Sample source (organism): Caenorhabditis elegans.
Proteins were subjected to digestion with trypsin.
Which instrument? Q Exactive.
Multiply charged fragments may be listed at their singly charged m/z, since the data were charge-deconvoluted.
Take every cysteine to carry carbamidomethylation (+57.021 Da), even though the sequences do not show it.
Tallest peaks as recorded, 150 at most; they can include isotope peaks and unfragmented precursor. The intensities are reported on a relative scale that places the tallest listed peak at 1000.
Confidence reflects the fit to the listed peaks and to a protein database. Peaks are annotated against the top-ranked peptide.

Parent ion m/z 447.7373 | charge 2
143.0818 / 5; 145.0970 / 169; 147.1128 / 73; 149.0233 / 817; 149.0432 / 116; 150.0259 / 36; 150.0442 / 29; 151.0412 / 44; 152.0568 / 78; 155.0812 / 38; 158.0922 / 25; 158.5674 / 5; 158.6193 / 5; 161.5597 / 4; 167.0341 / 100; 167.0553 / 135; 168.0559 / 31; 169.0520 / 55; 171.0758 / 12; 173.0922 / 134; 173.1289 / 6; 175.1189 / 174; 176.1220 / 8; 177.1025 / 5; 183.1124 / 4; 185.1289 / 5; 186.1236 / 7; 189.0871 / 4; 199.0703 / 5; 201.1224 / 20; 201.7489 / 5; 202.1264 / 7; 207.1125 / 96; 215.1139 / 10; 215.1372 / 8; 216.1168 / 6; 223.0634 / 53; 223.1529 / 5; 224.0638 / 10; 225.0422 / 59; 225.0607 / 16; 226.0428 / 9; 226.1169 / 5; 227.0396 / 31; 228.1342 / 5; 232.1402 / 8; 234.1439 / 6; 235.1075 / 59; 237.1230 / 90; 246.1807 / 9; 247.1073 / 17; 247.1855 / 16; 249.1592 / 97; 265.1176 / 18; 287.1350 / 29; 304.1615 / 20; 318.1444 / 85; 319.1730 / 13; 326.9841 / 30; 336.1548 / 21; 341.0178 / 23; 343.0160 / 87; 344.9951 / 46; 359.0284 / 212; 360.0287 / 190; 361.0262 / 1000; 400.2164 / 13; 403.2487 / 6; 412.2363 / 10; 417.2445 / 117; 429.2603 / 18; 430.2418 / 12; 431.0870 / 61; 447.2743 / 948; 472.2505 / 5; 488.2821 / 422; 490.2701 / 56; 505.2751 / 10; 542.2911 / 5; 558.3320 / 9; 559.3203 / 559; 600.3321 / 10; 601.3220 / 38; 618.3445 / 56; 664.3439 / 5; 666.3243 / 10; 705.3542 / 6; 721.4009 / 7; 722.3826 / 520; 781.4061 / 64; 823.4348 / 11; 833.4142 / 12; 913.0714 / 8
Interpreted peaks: 175.1189 y1 +R; 304.1615 y2 +Q[Deamidated]; 417.2445 y3 +L; 488.2821 y4 +A; 559.3203 y5 +A; 722.3826 y6 +Y; 823.4348 y7 +T; 173.0922 b2 +AT; 336.1548 b3 +Y; 158.0922 y1-17; 287.1350 y2-17; 400.2164 y3-17; 542.2911 y5-17; 705.3542 y6-17; 155.0812 b2-18; 318.1444 b3-18; 145.0970 a2; 176.1220 y1 isotope
Peptide candidates:
#1 ATYAALQ[Deamidated]R, probability 99%
Modifications: deamidation on Q7
Molecular formula: C39H63N11O13
Calculated mass: 893.4607 Da
Precursor mass error: -0.7 ppm
Cleavages seen: 7 of 7
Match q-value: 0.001
Source protein: Small ribosomal subunit protein uS5 (rps-2, P51403)
Position in protein: 235-242
Precursor neutral mass: 893.460 Da
Residues the ladder does not order: none